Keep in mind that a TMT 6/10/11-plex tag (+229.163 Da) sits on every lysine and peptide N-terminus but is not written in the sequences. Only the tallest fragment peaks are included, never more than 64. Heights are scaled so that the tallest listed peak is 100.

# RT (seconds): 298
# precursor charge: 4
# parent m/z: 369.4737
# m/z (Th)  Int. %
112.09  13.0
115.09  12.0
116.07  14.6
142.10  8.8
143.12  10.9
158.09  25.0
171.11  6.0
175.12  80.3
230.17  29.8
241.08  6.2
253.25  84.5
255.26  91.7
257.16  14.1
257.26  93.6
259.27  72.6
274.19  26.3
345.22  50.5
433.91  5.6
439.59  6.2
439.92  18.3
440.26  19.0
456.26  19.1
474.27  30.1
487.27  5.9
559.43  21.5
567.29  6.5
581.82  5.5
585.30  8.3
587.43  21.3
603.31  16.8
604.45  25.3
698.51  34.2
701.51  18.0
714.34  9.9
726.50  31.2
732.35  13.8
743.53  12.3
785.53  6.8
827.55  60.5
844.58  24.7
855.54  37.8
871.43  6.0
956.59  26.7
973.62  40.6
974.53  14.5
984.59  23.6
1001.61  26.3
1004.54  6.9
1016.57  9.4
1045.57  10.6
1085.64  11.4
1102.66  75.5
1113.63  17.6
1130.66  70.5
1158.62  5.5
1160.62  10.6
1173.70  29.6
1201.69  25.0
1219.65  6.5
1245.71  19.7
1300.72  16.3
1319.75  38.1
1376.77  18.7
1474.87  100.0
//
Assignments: imm(R-NH3) = 112.09, y1-NH3 = 158.09, y1 = 175.12, tag ion = 230.17, y2-NH3 = 257.16, y2 = 274.19, y3 = 345.22, y4-H2O = 456.26, y4 = 474.27, a1 = 559.43, y5-H2O = 585.30, b1 = 587.43, y5 = 603.31, y6-H2O = 714.34, b2-NH3 = 726.50, y6 = 732.35, b2 = 743.53, a3 = 844.58, b3-NH3 = 855.54, y7-NH3 = 871.43, a4 = 973.62, b4-NH3 = 984.59, b4 = 1001.61, a5 = 1102.66, b5-NH3 = 1113.63, b5 = 1130.66, a6 = 1173.70, b6 = 1201.69, precursor = 1474.87
Leading candidate: KREEEAVR (prob. 0.99)
Formula: C57[13C]8H113N17[15N]2O19 | Error: -0.8 ppm | Intensity explained: 53% | Backbone bonds with an ion: 7 of 7 | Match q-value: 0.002 | Protein match: Cupin type-1 domain-containing protein (KIW84_024656, A0A9D5BCZ9) | Observed mass: 1473.866 Da

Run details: The biological material was derived from Lathyrus oleraceus subsp. oleraceus. Enzyme used for proteolysis: trypsin. Data were collected on Q Exactive.